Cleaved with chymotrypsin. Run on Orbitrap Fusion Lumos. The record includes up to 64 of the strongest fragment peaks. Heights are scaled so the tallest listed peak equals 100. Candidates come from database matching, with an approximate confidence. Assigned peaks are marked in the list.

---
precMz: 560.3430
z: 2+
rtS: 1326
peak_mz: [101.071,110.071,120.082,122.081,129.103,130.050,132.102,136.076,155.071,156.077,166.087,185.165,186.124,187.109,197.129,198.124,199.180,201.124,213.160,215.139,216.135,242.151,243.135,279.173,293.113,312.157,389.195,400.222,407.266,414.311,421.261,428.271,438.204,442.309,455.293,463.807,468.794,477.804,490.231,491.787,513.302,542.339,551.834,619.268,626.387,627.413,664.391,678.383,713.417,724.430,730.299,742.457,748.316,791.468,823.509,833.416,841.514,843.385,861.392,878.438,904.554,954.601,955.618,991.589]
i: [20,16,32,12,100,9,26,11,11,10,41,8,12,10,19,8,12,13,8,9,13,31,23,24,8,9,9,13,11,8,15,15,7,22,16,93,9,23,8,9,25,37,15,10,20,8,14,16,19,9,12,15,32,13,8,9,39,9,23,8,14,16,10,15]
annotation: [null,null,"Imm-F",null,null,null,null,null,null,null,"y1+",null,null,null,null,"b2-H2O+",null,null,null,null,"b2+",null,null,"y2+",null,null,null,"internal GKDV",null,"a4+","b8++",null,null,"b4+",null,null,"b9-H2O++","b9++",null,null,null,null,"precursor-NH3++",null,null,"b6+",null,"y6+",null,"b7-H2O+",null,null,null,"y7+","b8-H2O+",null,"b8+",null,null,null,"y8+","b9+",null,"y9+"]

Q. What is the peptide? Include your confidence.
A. KSLLGKDVLF
Est. probability: 99%

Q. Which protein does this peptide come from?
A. Phosphoglycerate kinase 1 (PGK1, P00558), residues 86 to 95 (other genes whose proteins hold it: 1).

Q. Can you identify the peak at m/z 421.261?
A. Ion: b8++. m/z: 421.261. Corresponds to the first 8 residues (KSLLGKDV), charge 2+.

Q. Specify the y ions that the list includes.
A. y1, y2, y6, y7, y8 and y9.

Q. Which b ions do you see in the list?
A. b2, b4, b6, b8 and b9.